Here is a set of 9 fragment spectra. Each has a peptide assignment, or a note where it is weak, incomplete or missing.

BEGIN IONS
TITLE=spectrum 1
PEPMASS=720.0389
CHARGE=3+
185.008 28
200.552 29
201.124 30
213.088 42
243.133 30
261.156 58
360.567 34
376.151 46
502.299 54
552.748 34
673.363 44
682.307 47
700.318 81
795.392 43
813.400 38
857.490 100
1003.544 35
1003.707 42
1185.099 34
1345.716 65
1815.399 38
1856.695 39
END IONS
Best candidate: ESDPLSAIPDYLNQLLQNK
Certainty: highly likely
Assigned peaks: y2+ +NK (261.16); y4+ +LQ (502.30); y7+ +NQL (857.49); y11+ (1345.72); y11++ (673.36); b7+ (700.32); b8+ +I (813.40); b7-H2O+ (682.31); b8-H2O+ (795.39); int(LS) (201.12); int(DP) (213.09); int(PDY) (376.15)

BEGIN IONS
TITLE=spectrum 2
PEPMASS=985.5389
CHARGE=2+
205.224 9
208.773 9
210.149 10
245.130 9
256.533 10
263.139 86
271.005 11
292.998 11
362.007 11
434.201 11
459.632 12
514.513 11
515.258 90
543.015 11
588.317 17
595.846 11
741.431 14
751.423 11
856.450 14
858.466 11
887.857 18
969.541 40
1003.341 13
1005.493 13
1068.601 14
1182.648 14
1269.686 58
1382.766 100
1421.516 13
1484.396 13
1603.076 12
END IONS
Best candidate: FVNNIISNVLDLIPNER
Certainty: almost certain
Assigned peaks: y4+ (515.26); y6+ +LI (741.43); y7+ +D (856.45); y8+ +L (969.54); y9+ +V (1068.60); y10+ +N (1182.65); y11+ +S (1269.69); y12+ +I (1382.77); b5+ (588.32)

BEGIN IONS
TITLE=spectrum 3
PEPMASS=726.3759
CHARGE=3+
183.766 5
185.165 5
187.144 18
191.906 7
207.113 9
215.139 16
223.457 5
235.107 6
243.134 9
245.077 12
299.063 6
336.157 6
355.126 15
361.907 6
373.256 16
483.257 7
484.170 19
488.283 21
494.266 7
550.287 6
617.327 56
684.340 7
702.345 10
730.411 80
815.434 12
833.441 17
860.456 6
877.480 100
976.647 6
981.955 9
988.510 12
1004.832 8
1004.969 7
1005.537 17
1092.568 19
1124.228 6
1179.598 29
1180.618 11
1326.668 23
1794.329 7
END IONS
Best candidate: LTSFTSTIFSSQFLEDVVR
Certainty: almost certain
Assigned peaks: y3+ +VVR (373.26); y4+ +D (488.28); y5+ +E (617.33); y6+ +L (730.41); y7+ +F (877.48); y8+ +Q (1005.54); y9+ +S (1092.57); y10+ +S (1179.60); y11+ +F (1326.67); b2+ +LT (215.14); b5+ +SFT (550.29); y7-NH3+ (860.46); y8-NH3+ (988.51); y8-H2O++ (494.27); b8-H2O+ (833.44); a2+ (187.14); int(SF-CO) (207.11); int(SF) (235.11); int(LE) (243.13); int(ED) (245.08); int(TSF) (336.16)

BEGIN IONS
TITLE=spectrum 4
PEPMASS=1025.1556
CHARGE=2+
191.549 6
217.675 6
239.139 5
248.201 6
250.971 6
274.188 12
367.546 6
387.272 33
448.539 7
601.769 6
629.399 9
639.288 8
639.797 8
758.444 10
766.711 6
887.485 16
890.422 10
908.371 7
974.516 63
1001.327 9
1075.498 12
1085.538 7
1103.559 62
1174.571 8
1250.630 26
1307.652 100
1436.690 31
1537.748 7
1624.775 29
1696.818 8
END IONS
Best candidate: none found

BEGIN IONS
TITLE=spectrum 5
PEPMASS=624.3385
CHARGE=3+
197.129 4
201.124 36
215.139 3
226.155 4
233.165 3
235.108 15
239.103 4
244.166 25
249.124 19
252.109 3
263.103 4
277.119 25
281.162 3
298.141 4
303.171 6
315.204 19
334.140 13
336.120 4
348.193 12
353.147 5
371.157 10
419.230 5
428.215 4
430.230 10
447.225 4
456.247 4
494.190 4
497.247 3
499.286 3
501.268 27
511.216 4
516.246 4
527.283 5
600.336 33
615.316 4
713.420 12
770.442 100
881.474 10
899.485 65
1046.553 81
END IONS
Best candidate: unknown

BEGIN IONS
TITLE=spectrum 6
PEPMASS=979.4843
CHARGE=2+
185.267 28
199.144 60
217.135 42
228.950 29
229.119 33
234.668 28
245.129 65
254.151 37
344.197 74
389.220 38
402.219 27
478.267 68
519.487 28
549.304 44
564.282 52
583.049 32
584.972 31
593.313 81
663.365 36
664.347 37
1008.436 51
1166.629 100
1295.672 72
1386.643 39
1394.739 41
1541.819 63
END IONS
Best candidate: unidentified

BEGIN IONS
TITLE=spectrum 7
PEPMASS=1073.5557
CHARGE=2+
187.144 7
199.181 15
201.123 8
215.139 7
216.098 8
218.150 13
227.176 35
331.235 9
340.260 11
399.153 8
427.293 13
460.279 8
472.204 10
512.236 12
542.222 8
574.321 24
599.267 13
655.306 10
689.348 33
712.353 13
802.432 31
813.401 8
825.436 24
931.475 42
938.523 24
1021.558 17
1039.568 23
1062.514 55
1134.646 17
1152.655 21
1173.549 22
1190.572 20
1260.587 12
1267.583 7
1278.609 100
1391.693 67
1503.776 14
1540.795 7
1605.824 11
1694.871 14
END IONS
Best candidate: not identified

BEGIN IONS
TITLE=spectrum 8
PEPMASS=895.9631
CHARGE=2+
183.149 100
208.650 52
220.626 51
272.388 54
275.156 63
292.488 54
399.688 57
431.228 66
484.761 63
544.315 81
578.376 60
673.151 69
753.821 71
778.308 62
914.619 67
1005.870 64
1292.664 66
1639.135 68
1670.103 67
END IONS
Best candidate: no confident match

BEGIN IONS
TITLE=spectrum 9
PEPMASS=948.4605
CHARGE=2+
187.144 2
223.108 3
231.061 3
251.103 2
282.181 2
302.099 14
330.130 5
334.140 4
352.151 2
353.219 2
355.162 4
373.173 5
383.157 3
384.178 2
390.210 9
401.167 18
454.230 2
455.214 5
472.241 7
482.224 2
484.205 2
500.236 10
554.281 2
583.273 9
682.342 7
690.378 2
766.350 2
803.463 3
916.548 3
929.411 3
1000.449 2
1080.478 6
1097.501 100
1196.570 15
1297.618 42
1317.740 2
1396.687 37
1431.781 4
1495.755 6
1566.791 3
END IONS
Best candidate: no reliable match

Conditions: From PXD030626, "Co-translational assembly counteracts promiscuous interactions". The origin of the sample is Saccharomyces cerevisiae. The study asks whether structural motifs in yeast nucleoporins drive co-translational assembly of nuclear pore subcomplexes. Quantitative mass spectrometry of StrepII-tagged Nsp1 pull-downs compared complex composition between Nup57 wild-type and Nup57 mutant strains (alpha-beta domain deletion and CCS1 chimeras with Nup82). The protein sample was treated with trypsin for digestion. Recorded on Orbitrap Fusion Lumos. Fragments with a clear isotope pattern were recalculated as singly charged ions.